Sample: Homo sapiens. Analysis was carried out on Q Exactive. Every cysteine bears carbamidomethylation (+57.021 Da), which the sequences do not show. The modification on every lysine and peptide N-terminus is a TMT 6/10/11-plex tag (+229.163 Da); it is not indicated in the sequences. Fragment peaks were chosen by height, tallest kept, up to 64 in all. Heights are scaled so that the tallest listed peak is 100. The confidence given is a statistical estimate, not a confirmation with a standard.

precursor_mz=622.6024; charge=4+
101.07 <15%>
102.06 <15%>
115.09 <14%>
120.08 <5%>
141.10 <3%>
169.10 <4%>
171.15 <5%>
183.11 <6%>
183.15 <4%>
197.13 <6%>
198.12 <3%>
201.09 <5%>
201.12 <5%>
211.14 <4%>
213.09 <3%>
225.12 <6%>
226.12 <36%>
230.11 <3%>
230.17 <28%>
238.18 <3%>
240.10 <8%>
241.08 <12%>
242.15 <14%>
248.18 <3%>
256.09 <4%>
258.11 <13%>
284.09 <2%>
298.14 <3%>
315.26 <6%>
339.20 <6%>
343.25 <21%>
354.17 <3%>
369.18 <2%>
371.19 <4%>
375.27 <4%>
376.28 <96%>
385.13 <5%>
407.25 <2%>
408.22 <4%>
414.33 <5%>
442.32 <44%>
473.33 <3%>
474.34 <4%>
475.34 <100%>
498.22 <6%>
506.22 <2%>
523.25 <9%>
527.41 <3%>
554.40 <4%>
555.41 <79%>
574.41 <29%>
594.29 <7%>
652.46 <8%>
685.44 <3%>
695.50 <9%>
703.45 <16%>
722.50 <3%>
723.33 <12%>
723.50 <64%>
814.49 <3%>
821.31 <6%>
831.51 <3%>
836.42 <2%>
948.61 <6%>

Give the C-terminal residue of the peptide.
Lysine [K].

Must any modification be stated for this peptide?
Yep: phosphorylation on S9.

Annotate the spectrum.
376.28: y1 +K
475.34: y2 +V
238.18: y2²⁺
574.41: y3 +V
703.45: y4 +E
831.51: y5 +Q
343.25: b1 +L
442.32: b2 +V
555.41: b3 +L
652.46: b4 +P
723.50: b5 +A
948.61: b7 +PQ
685.44: y4-H2O
814.49: y5-NH3
407.25: y5-H2O²⁺
315.26: a1
414.33: a2
527.41: a3
695.50: a5
141.10: PA-CO internal
169.10: PA internal
183.15: LP-CO internal
198.12: PQ-CO internal
201.09: AE internal
211.14: LP internal
226.12: PQ internal
230.11: QE-CO internal
240.10: QE-H2O internal
242.15: QI internal
258.11: QE internal
339.20: PQI internal
371.19: ELQ internal
101.07: imm(Q)
102.06: imm(E)
230.17: intact tag

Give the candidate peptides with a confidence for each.
LVLPAPQIS(+79.97)DAELQEVVK - very high